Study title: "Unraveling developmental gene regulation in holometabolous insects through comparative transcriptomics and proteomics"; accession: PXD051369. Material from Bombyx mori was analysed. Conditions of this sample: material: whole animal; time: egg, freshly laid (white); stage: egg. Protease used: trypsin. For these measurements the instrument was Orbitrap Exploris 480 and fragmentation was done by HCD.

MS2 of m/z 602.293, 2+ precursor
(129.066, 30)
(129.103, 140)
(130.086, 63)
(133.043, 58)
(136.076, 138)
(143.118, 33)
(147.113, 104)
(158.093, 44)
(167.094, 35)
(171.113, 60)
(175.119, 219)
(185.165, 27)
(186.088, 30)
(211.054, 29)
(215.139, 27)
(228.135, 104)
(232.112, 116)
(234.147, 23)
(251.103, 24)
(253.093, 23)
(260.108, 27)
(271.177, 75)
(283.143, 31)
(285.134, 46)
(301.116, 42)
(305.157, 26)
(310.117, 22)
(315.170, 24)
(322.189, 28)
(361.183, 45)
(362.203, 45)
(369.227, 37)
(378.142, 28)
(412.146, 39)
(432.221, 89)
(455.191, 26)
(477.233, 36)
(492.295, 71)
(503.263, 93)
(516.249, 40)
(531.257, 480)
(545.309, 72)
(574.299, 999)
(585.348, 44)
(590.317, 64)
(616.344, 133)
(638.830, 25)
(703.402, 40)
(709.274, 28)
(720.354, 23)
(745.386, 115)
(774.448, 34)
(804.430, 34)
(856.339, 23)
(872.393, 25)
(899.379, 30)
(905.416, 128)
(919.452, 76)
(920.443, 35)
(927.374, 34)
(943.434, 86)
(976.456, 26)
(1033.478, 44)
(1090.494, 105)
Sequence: LGGAC(+57.02)EALAGER 99%
PTMs: carbamidomethylation on C5
Monoisotopic mass: 1202.5714 Da
Intensity explained: 27%
Bonds covered: 10 of 11
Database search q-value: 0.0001
Taxon: Bombyx mori
Explained peaks:
imm(C(cam))	133.043
a2	143.118
y1-17	158.093
b2	171.113
y1	175.119
internal GGA	186.088
b3	228.135
y3	361.183
y4	432.221
y5	545.309
y6	616.344
y7	745.386
y8	905.416
y9	976.456
y10	1033.478
y11	1090.494